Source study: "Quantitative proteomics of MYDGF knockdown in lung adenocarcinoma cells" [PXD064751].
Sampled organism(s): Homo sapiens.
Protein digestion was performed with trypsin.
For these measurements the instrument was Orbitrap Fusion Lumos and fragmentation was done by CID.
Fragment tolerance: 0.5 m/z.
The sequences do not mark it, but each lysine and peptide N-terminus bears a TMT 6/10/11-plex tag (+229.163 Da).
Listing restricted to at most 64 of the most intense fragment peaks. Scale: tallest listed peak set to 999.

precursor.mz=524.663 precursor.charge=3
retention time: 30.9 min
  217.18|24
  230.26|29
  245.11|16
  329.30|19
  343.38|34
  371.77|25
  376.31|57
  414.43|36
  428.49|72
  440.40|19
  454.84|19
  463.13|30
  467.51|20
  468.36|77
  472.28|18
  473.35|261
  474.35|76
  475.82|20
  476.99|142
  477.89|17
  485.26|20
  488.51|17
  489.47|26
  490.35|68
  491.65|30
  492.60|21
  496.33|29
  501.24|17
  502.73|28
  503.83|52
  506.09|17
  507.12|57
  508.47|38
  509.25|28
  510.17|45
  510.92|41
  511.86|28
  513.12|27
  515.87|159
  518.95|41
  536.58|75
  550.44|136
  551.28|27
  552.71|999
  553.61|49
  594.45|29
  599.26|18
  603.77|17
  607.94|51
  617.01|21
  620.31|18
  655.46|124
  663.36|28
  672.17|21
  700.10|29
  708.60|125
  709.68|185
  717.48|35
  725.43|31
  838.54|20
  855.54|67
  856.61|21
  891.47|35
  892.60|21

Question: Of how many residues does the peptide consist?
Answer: Residue count: 10.

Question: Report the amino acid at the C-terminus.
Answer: The residue is lysine (K).

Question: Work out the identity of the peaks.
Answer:
y1 +K 376.31
y2 +P 473.35
y4 +PF 717.48
b5++ 371.77
b6 +L 855.54
b6++ 428.49
b7++ +P 476.99
b8++ +F 550.44
y2 M+1 474.35
b6 M+1 856.61

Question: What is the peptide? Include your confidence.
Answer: LRGEGLPFPK (99%)

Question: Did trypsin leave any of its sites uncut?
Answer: 1: after R2.